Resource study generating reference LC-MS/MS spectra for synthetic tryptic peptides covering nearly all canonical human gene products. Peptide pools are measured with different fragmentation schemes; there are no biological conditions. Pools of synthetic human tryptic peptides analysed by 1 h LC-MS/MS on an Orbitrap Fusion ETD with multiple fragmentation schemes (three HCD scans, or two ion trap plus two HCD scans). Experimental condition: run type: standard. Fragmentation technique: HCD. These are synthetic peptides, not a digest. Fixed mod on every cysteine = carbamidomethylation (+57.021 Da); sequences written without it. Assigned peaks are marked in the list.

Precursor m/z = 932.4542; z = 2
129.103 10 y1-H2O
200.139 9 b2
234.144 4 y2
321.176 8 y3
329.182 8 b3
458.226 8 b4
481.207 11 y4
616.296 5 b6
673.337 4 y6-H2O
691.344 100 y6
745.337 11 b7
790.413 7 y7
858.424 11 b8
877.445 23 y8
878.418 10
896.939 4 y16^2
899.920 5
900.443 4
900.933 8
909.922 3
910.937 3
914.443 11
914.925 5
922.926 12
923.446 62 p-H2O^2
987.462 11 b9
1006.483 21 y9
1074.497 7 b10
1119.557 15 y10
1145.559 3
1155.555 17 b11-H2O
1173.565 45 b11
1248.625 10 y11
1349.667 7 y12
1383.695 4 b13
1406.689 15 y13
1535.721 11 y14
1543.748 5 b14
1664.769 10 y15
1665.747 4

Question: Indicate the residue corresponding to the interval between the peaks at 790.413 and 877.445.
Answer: Gap 87.032: serine (S), residue mass 87.032.

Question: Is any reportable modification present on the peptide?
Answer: Negative.

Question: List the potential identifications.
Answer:
1. AKEEGTELESVPLCSSK - firm, 99%

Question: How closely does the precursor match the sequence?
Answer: The m/z should be 932.4539 in theory, so the error is +0.4 ppm.

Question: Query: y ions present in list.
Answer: y2, y3, y4, y6, y7, y8, y9, y10, y11, y12, y13, y14, y15 and y16.

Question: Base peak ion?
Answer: The ion at m/z 691.344 is y6, corresponding to the last 6 residues (PLCSSK), charge 1+.